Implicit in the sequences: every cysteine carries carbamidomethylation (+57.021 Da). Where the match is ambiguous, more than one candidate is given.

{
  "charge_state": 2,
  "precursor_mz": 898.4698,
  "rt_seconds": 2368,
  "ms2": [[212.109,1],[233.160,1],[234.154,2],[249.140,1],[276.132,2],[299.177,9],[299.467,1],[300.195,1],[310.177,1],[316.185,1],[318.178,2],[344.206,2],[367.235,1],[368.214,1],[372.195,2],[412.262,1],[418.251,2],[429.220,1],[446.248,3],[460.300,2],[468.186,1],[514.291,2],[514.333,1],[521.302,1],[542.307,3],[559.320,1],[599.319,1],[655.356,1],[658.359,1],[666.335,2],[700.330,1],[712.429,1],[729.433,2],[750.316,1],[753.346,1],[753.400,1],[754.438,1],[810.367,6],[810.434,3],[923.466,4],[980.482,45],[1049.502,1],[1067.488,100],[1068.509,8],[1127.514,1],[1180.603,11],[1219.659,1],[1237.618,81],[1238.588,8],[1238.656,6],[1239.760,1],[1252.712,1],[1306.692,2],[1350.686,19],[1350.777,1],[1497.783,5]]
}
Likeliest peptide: GLQFLGLSGLGSSAGFER [0.99]
Error: -0.8 ppm | Backbone bonds with an ion: 10 of 17 | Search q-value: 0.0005 | Taxon: Corchorus olitorius | Measured neutral mass: 1794.925 Da
Labelled peaks: 666.335 -> y(6) | 753.346 -> y(7) | 810.367 -> y(8) | 923.466 -> y(9) | 980.482 -> y(10) | 1067.488 -> y(11) | 1180.603 -> y(12) | 1237.618 -> y(13) | 1350.686 -> y(14) | 1497.783 -> y(15) | 299.177 -> b(3) | 446.248 -> b(4) | 559.320 -> b(5) | 729.433 -> b(7) | 1049.502 -> y(11)-H2O | 429.220 -> b(4)-NH3 | 542.307 -> b(5)-NH3 | 599.319 -> b(6)-NH3 | 712.429 -> b(7)-NH3 | 418.251 -> a(4) | 276.132 -> internal-QF | 318.178 -> internal-FLG | 1068.509 -> y(11) iso1

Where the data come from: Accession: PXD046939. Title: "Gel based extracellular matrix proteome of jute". Source species: Corchorus olitorius. The sample: strain: O-4; material: seedling. The proteins were cleaved with trypsin. Instrument | TripleTOF 6600.